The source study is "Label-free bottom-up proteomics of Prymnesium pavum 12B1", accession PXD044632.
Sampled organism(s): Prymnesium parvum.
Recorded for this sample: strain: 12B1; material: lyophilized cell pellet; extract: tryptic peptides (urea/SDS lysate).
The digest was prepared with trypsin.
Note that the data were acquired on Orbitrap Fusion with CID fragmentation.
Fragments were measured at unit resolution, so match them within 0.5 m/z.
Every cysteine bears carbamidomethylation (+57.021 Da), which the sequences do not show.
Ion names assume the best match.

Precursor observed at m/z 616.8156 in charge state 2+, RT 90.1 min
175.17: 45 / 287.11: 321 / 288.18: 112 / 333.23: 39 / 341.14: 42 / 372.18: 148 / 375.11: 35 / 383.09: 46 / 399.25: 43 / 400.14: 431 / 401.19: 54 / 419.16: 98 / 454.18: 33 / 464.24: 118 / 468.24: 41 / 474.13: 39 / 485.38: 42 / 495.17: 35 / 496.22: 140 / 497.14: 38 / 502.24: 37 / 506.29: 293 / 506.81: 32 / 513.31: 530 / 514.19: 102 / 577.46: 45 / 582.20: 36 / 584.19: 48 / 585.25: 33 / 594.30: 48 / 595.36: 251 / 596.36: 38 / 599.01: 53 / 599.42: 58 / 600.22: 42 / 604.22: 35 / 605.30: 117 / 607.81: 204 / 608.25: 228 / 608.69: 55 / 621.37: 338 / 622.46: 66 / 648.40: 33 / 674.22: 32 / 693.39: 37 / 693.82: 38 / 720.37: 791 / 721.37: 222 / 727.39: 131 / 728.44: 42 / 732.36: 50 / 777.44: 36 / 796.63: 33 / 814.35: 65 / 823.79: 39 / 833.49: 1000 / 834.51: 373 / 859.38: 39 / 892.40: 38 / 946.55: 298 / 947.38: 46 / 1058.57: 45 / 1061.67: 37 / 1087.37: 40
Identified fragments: {"175.17": "y_1 +R", "288.18": "y_2 +L", "419.16": "y_3 +M", "506.29": "y_4 +S", "621.37": "y_5 +D", "720.37": "y_6 +V", "833.49": "y_7 +L", "946.55": "y_8 +I", "1061.67": "y_9 +D", "287.11": "b_3 +NGD", "400.14": "b_4 +I", "513.31": "b_5 +L", "727.39": "b_7 +VD", "814.35": "b_8 +S", "1058.57": "b_10 +ML", "604.22": "y_5-NH3", "383.09": "b_4-NH3", "495.17": "b_5-H2O", "496.22": "b_5-NH3", "594.30": "b_6-H2O", "595.36": "b_6-NH3", "372.18": "a_4", "607.81": "p-H2O^2+", "497.14": "b_5-NH3 M+1", "514.19": "b_5 M+1", "596.36": "b_6-NH3 M+1", "622.46": "y_5 M+1", "721.37": "y_6 M+1", "728.44": "b_7 M+1", "834.51": "y_7 M+1", "947.38": "y_8 M+1"}
Candidates:
* NGDILVDSMLR 99%
Mods: none | Molecular formula: C51H89N15O18S | Calculated mass: 1231.6231 Da | Explained intensity: 79% | Cleavages seen: 9 of 10 | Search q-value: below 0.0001 | Protein match: FAD/NAD(P)-binding domain-containing protein (AB1Y20_016055, A0AB34K2N0) | Residues: 391-401 | Protein's organism: Prymnesium parvum | Residues the ladder does not order: N1-G2